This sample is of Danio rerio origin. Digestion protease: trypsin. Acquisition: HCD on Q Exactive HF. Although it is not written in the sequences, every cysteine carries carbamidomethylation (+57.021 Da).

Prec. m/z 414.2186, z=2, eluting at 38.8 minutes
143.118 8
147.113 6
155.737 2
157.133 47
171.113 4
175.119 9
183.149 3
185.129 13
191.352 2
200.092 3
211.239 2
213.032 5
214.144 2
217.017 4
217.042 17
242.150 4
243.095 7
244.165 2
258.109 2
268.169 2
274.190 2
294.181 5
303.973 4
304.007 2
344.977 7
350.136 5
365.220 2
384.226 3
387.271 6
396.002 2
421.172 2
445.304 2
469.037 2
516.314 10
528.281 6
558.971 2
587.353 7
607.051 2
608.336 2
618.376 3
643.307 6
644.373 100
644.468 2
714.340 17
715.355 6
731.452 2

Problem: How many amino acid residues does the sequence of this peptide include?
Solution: It has 7 residues.

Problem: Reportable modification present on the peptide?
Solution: The answer is no.

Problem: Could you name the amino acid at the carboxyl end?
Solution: K, that is, lysine.

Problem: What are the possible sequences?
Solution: IADYAFK
Probability correct: 0.99

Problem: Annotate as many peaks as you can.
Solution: y1 147.113; a2 157.133; b2 185.129; y2 294.181; ADY internal 350.136; y3 365.220; ADYA internal 421.172; y4 528.281; y5 643.307; y6 714.340

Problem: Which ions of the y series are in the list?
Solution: y1, y2, y3, y4, y5 and y6.

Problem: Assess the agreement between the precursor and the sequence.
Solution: The theoretical value, m/z 414.2185, yields a relative error of +0.2 ppm.

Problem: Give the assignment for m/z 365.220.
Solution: The peak at m/z 365.220 is y3: the last 3 residues (AFK), charge 1+.

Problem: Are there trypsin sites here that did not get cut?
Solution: No.